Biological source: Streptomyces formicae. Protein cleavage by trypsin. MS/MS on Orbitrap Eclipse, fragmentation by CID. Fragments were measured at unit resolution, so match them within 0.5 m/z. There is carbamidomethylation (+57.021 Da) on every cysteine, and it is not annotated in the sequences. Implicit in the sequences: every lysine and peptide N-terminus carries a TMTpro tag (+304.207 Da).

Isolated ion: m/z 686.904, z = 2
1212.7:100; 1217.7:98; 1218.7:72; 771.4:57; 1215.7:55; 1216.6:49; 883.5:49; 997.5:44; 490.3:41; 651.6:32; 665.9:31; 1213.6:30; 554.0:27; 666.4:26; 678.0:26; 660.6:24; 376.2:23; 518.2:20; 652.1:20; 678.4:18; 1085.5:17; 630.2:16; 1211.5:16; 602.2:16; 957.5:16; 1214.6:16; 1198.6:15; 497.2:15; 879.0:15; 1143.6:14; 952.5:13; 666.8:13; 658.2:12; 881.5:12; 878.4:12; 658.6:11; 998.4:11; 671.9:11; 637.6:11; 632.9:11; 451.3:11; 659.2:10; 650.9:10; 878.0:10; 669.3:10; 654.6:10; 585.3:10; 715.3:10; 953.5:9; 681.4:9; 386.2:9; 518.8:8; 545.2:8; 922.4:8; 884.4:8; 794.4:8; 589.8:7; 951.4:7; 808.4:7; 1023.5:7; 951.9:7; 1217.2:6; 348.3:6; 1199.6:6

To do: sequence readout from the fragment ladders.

At charge 2+, a precursor m/z of 686.904 gives a neutral mass of 1371.793 Da.

Take water plus a proton (19.018) as the start and read the y series from the C-terminus:
y(n) 602.2: +583.2 = an open gap
y(n) 715.3: +113.1 = L/I
y(n) 883.5: +168.2 = a mass that would fit A + P
y(n) 997.5: +114.0 = N
Remainder from the last y ion to MH+: 375.3 = A with the terminal +304.21

b fragments, read from the N-terminus, starting with one proton (1.007):
b1 376.2: +375.2 = A with the terminal +304.21
b2 490.3: +114.1 = N
b(n) 771.4: +281.1 = an open gap
b(n) 957.5: +186.1 = W
b(n) 1085.5: +128.0 = Q
b(n) 1198.6: +113.1 = L/I
From the last b ion up to MH+ less water: 156.2 = R

Combined: AN[168.2 Da]LWQLR. These steps give only the mass of each gap. Leu and Ile weigh the same, so both are written L.

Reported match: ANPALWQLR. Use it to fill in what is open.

PA weighs 168.090, for the gap of 168.2.
Total: 1371.795 Da calculated, 1371.793 Da from the precursor.

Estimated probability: 99%
Interpreted peaks:
m/z 602.2: y4+
m/z 715.3: y5+
m/z 883.5: y7+
m/z 997.5: y8+
m/z 376.2: b1+
m/z 490.3: b2+
m/z 771.4: b5+
m/z 957.5: b6+
m/z 1085.5: b7+
m/z 1198.6: b8+
m/z 348.3: a1+
m/z 678.0: prec-H2O++
m/z 884.4: y7+ iso1
m/z 998.4: y8+ iso1
m/z 1199.6: b8+ iso1